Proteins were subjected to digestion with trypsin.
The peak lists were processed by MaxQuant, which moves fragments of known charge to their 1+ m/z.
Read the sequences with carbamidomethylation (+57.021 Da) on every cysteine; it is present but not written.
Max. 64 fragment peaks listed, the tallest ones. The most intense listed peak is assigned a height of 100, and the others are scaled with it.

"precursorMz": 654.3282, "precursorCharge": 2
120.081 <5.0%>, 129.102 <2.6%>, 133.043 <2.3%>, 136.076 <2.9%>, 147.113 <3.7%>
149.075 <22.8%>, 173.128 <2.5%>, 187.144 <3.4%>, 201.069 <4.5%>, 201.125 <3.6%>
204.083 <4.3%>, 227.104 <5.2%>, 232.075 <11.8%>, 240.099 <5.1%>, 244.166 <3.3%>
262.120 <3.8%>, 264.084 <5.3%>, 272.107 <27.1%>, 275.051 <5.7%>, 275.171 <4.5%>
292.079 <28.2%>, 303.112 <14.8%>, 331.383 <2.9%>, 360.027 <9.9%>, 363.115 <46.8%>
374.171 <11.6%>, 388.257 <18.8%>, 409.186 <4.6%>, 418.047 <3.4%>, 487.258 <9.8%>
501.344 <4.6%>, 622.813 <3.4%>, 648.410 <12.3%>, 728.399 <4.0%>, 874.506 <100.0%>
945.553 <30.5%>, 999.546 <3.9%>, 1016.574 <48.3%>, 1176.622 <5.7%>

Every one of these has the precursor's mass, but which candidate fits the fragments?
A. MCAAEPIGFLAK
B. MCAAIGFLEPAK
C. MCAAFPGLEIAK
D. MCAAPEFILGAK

MCAAPEFILGAK, listed as D. Totals of matched b and y ions: 8 for A, 7 for B, 7 for C and 11 for D.

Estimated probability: 99%
Annotated peaks:
120.081,imm F
129.102,y1-18
133.043,imm C(cam)
147.113,y1
201.125,y2-17
204.083,internal-CA-28
227.104,internal-PE
232.075,internal-CA
264.084,a2
275.171,y3
292.079,b2
303.112,internal-CAA
363.115,b3
374.171,internal-PEF
388.257,y4
487.258,internal-PEFI
501.344,y5
648.410,y6
874.506,y8
945.553,y9
999.546,y10-17
1016.574,y10
1176.622,y11